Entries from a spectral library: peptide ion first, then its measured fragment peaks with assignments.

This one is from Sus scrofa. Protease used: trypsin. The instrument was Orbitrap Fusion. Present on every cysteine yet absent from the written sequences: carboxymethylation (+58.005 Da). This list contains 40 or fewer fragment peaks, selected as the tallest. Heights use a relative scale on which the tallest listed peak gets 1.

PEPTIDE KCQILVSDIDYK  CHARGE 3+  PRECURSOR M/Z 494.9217
129.103, 0.027 [y1-18]
130.087, 0.012 [y1-17]
136.076, 0.016 [imm(Y)]
173.412, 0.021
173.430, 0.013
173.459, 0.087
173.491, 1.000
173.506, 0.074
173.532, 0.027
173.542, 0.022
175.119, 0.013
199.181, 0.011
244.166, 0.013
310.179, 0.043 [y2]
403.167, 0.013 [int CQI]
404.104, 0.014
418.179, 0.012 [b3]
424.201, 0.010
424.532, 0.015
425.205, 0.020 [y3]
431.178, 0.014 [int SDID]
481.960, 0.011
482.038, 0.014
504.265, 0.011
514.233, 0.023 [b4-17]
531.264, 0.067 [b4]
538.291, 0.018 [y4]
644.349, 0.058 [b5]
653.318, 0.024 [y5]
740.352, 0.091 [y6]
743.415, 0.015 [b6]
761.406, 0.017
839.420, 0.044 [y7]
Assignment confidence: 99%